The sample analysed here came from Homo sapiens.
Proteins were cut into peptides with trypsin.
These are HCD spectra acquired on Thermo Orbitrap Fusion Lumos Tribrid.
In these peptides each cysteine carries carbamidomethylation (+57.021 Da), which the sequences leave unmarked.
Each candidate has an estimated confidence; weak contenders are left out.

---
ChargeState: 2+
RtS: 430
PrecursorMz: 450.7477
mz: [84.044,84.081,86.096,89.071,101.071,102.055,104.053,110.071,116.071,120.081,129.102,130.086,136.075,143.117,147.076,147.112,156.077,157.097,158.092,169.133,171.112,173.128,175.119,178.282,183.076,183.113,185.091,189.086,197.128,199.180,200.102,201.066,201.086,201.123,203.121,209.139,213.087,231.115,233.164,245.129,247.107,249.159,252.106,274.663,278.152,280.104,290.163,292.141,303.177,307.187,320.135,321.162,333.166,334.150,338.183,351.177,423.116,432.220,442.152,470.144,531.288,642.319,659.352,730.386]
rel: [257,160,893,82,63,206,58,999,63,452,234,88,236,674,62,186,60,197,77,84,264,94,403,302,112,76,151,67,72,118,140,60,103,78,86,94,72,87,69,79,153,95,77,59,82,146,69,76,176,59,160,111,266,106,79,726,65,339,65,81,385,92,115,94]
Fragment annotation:
86.10: imm L/I
143.12: a2
175.12: y1
531.29: y5
432.22: y4
171.11: b2
84.04: imm E-H2O
102.06: imm E
303.18: y3
659.35: y6
730.39: y7
642.32: y6-NH3
158.09: y1-NH3
101.07: imm Q
Top candidate: GLAQVEAGR
P(correct): 0.99
Alternatives: nothing close
Formula: C37H65N13O13 | Calculated mass: 899.4825 Da | Source protein: Neurosecretory protein VGF (VGF, O15240) | Position in protein: 300-308 | Species: Homo sapiens | Neutral mass: 899.481 Da | Peptide ends: one end was not made by the enzyme | Stretches of unproven order: G1-L2, A7-G8